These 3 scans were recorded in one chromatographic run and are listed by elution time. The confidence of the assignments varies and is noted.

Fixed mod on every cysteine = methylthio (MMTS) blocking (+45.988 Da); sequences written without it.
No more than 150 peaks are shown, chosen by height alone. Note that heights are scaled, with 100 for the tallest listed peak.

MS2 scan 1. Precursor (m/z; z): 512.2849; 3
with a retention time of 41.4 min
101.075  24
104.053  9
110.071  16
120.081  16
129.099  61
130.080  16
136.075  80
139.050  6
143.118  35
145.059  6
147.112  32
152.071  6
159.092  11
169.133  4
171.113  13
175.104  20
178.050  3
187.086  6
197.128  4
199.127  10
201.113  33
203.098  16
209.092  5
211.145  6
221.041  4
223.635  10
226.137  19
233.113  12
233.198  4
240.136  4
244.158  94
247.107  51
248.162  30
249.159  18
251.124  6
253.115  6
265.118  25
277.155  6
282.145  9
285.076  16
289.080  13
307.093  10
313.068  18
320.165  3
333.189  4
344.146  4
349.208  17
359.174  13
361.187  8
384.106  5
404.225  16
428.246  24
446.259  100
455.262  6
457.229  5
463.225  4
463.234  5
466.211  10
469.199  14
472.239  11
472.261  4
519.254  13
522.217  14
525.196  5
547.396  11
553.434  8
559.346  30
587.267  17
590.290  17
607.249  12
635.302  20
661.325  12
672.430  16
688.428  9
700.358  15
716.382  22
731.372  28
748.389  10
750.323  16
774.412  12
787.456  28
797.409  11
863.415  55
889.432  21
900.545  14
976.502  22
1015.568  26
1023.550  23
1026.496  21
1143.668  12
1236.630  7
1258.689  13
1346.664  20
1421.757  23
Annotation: 147.112 [y1] | 248.162 [y2] | 349.208 [y3] | 446.259 [y4] | 223.635 [y4++] | 559.346 [y5] | 672.430 [y6] | 787.456 [y7] | 900.545 [y8] | 1015.568 [y9] | 1143.668 [y10] | 1258.689 [y11] | 1421.757 [y12] | 277.155 [b2] | 635.302 [b5] | 748.389 [b6] | 863.415 [b7] | 976.502 [b8] | 428.246 [y4-H2O] | 249.159 [a2] | 344.146 [DID internal] | 457.229 [DIDI internal] | 472.239 [N(+0.98)KDI internal] | 522.217 [YN(+0.98)KD internal] | 136.075 [immonium Y]
Best match: IYN(+0.98)KDIDILPTTK (confident)
Theoretical neutral mass: 1533.8290 Da | Share of listed intensity explained: 38% | Backbone bonds with an ion: 12 of 12 | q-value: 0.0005

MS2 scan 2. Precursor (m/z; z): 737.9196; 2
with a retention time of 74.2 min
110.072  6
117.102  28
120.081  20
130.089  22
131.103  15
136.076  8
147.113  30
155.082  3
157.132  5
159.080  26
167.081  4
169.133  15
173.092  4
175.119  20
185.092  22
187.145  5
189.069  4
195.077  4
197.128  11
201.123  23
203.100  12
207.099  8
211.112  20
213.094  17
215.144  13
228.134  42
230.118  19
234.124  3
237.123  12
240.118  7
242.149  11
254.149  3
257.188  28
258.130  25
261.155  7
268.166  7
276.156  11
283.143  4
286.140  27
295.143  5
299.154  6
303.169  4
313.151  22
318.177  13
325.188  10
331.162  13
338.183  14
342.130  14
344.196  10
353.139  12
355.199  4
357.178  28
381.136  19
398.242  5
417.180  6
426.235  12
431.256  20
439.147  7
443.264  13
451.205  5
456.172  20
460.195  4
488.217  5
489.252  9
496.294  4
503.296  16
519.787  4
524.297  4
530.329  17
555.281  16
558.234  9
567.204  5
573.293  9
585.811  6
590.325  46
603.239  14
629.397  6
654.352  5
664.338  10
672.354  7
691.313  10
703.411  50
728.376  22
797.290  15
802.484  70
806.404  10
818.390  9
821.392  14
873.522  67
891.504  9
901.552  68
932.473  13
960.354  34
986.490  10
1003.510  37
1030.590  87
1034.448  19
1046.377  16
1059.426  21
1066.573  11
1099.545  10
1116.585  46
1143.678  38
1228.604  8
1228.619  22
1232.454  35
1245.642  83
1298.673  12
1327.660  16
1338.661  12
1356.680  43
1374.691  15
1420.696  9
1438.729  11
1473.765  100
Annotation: 175.119 [y1] | 503.296 [y4] | 590.325 [y5] | 703.411 [y6] | 802.484 [y7] | 901.552 [y8] | 1030.590 [y9] | 1143.678 [y10] | 230.118 [b3] | 331.162 [b4] | 573.293 [b6] | 672.354 [b7] | 313.151 [b4-H2O] | 426.235 [b5-H2O] | 555.281 [b6-H2O] | 654.352 [b7-H2O] | 303.169 [a4]
Best match: SAATLEVVLSSIQR with an M+1 precursor (confident)
Theoretical neutral mass: 1472.8199 Da | Share of listed intensity explained: 25% | Backbone bonds with an ion: 9 of 13 | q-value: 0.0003

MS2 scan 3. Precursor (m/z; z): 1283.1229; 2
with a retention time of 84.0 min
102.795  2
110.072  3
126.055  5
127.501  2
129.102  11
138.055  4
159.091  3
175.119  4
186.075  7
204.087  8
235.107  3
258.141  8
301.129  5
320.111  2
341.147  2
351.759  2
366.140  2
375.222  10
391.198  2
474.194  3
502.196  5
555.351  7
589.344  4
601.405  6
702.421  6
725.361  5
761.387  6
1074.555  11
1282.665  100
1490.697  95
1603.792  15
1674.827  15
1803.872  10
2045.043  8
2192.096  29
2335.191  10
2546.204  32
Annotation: 175.119 [y1] | 601.405 [y5] | 1490.697 [y12] | 1603.792 [y13] | 1674.827 [y14] | 1803.872 [y15] | 2045.043 [y17] | 2192.096 [y18] | 761.387 [b6] | 1074.555 [b9] | 502.196 [b4-H2O] | 391.198 [N(+0.98)FK internal]
Best match: EQN(+0.98)FKLEALPCQQEEELLSLR with an M+1 precursor (likely); EQ(+0.98)NFKLEALPCQQEEELLSLR with an M+1 precursor (unlikely)

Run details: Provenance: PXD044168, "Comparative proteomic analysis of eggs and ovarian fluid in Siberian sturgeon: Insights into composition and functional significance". Sample from Acipenser baerii. The sample was digested using trypsin. What were the spectra measured on? Orbitrap Exploris 480.